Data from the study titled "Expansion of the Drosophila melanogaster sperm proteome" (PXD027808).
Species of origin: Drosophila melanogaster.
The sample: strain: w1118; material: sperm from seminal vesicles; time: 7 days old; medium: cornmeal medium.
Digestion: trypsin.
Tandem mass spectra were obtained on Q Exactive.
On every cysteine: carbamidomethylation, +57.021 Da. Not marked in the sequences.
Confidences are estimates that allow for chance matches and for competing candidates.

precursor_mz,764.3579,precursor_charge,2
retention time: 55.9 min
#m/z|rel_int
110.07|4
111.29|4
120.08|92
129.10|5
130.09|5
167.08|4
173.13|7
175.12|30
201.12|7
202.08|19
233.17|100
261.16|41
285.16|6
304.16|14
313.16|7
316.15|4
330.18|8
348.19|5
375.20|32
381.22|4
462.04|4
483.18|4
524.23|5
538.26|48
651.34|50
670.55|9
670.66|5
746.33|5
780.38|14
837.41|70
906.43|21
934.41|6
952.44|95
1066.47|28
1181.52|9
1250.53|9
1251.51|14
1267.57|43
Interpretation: FLSNNN[+0.9840]GEIYAER (99%)
Formula: C66H98N18O24; Monoisotopic mass: 1526.7001 Da; Matched intensity: 86%; Backbone bonds with an ion: 11 of 12; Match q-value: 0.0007; Order not fixed by the main ion series: F1-L2
Fragment ions: 175.12 = y1, 304.16 = y2, 375.20 = y3, 538.26 = y4, 651.34 = y5, 780.38 = y6, 837.41 = y7, 952.44 = y8, 1066.47 = y9, 1267.57 = y11, 261.16 = b2, 348.19 = b3, 934.41 = y8-18, 1250.53 = y11-17, 330.18 = b3-18, 233.17 = a2, 173.13 = internal-LS-28, 201.12 = internal-LS, 202.08 = internal-SN, 120.08 = immonium F